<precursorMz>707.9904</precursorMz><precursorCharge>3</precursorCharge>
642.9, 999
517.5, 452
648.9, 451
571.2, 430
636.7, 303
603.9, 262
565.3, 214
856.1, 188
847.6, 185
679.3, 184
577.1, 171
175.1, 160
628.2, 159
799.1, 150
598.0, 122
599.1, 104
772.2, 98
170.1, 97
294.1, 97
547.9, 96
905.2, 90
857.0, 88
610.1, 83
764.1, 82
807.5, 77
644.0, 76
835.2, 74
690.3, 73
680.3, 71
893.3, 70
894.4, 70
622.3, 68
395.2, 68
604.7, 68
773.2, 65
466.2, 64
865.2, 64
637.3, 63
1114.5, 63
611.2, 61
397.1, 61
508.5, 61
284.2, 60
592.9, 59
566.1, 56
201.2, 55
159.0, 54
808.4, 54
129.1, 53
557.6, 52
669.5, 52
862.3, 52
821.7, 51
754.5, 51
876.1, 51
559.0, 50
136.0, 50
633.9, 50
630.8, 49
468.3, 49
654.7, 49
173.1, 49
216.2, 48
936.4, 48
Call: GGTPAGS[+79.9663]TRGS[+79.9663]PTRPNPPVR
Assignment confidence: tentative
Next best: GGTPAGST[+79.9663]RGS[+79.9663]PTRPNPPVR (speculative); GGT[+79.9663]PAGSTRGS[+79.9663]PTRPNPPVR (speculative)
Protein: Dihydropyrimidinase-related protein 3 (Dpysl3, Q62952)
Observed mass: 2120.949 Da
Fragment assignments, taking the likeliest candidate:
y1	175.1
b3	216.2
y4	468.3
y9(2+)	517.5
y15-H3PO4(3+)	547.9
y5-NH3	565.3
y17-H3PO4(3+) or y16(3+)	603.9
y17(3+)	636.7
y6	679.3
y6 13C	680.3
b9	865.2
b18-H3PO4(2+)	876.1
y17-H3PO4(2+) or y16(2+)	905.2
y8	936.4

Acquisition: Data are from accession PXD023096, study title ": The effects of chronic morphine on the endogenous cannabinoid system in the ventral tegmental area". Organism(s): Rattus norvegicus. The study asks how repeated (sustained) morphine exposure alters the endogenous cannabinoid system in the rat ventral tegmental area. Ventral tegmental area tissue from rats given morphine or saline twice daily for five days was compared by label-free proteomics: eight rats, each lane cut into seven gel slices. The sample: strain: Sprague Dawley; material: ventral tegmental area tissue; extract: RIPA lysate, SDS-PAGE in-gel trypsin digest. The experiment used Orbitrap Fusion Lumos as its mass spectrometer. Low-resolution MS/MS; allow 0.5 m/z on fragment masses.